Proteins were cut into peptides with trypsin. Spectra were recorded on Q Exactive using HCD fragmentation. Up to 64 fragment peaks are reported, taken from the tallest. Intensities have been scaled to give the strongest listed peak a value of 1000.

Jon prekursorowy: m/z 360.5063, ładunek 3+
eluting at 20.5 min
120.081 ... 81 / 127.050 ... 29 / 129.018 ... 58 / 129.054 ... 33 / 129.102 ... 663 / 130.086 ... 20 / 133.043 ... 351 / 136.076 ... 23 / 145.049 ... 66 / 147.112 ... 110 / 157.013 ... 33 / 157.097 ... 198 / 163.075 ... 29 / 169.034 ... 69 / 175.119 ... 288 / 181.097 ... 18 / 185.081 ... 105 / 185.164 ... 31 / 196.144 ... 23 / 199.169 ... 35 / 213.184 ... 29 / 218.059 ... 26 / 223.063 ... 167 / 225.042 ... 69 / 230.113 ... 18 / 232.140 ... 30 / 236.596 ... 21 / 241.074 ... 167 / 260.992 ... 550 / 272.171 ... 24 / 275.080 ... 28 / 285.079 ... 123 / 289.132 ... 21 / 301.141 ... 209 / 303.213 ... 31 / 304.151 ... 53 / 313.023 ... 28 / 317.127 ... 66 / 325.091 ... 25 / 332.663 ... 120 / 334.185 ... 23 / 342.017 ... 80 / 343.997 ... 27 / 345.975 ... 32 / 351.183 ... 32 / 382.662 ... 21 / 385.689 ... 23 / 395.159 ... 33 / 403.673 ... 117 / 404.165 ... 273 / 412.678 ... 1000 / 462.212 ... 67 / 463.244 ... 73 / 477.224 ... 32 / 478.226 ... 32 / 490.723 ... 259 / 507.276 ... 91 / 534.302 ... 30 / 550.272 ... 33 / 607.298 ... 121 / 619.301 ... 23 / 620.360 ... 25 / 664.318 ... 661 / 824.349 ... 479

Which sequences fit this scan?
1) VGVC[Carbamidomethyl]GGSC[Carbamidomethyl]KR: 99%

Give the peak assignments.
y7++ at 412.678, a2 at 129.102, y6 at 664.318, y7 at 824.349, Imm-C(cam) at 133.043, y1 at 175.119, y7-NH3++ at 404.165, y9++ at 490.723, b2 at 157.097, y5 at 607.298, y6++ at 332.663, y7-H2O++ at 403.673, y3 at 463.244, y8++ at 462.212, internal-GVC[Carbamidomethyl] at 317.127, y5++ at 304.151, y4 at 550.272, y2 at 303.213, internal-C[Carbamidomethyl]GG at 275.080, internal-C[Carbamidomethyl]G at 218.059, internal-C[Carbamidomethyl]K at 289.132

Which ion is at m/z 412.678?
The ion observed at m/z 412.678 is y7++. It represents the last 7 residues (CGGSCKR), charge 2+.

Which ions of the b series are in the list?
b2.

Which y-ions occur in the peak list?
y1, y2, y3, y4, y5, y6, y7, y8 and y9.